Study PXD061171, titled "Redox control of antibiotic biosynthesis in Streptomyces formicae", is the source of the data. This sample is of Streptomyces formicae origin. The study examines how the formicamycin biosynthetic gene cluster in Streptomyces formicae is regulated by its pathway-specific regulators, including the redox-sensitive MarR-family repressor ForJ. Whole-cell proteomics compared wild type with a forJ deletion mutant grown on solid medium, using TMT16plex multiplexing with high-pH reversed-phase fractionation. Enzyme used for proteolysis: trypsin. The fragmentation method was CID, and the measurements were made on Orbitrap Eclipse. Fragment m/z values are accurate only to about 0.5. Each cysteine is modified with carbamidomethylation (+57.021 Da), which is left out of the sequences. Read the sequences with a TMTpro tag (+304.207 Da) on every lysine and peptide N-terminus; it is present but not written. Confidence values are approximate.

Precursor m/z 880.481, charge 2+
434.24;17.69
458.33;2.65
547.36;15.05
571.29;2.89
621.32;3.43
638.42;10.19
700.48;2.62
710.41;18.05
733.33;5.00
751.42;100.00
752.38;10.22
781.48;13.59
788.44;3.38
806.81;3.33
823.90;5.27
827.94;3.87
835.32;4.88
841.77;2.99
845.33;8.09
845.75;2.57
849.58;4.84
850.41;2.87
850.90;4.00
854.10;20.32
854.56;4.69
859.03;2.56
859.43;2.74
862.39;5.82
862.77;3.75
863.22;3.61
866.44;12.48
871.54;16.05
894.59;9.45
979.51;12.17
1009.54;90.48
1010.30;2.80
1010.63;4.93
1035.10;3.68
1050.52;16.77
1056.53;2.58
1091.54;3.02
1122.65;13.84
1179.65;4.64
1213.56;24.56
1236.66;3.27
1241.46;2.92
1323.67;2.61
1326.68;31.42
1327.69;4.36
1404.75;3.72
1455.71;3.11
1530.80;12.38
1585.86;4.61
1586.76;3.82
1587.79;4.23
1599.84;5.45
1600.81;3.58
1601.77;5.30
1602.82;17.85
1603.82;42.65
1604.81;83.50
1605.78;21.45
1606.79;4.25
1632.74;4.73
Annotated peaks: 638.42 = y(6), 751.42 = y(7), 866.44 = y(8), 979.51 = y(9), 1050.52 = y(10), 1213.56 = y(11), 1326.68 = y(12), 434.24 = b(1), 547.36 = b(2), 710.41 = b(3), 781.48 = b(4), 894.59 = b(5), 1009.54 = b(6), 1122.65 = b(7), 1179.65 = b(8), 1236.66 = b(9), 1323.67 = b(10), 1585.86 = b(12), 621.32 = y(6)-17, 733.33 = y(7)-18, 1404.75 = b(11)-18, 871.54 = prec-18^2+, 752.38 = y(7) iso1, 1327.69 = y(12) iso1, 1586.76 = b(12) iso1
Leading candidate: ELYALDIGGSVYR (prob. 0.99)
Modifications: only the fixed ones
Molecular formula: C74[13C]7H127N17[15N]2O24
Intensity explained: 58%
Bond coverage: 11 of 12
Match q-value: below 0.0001
Neutral mass: 1758.947 Da
Order not shown by the fragments: V11-Y12